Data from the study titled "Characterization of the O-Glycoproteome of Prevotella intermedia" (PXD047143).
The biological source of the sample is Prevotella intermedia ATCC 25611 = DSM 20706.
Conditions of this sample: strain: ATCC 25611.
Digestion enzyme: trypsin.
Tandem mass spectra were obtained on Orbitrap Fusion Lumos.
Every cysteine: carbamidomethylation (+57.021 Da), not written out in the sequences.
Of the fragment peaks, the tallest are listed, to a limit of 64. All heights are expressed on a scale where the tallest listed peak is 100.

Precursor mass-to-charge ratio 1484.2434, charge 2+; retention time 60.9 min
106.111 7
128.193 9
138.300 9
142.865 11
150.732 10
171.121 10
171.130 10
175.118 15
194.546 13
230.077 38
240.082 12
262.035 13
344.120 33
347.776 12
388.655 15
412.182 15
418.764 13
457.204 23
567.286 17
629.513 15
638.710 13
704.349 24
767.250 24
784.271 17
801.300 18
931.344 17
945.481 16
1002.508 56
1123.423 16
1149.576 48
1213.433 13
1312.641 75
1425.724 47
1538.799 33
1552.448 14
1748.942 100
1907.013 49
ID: DNNIDNDFIGTPILIYFGAGIHQTYR (0.60); else DNNIDNDFIGTPLLIYFGAGIHQTYR (0.30)
Precursor neutral mass: 2966.472 Da
Peak labels under the best match: 175.118 is y1+, 567.286 is y4+, 704.349 is y5+, 945.481 is y8+, 1002.508 is y9+, 1149.576 is y10+, 1312.641 is y11+, 1425.724 is y12+, 1538.799 is y13+, 1748.942 is y15+, 1907.013 is y17+, 230.077 is b2+, 344.120 is b3+, 457.204 is b4+, 801.300 is b7+, 784.271 is b7-NH3+, 931.344 is b8-NH3+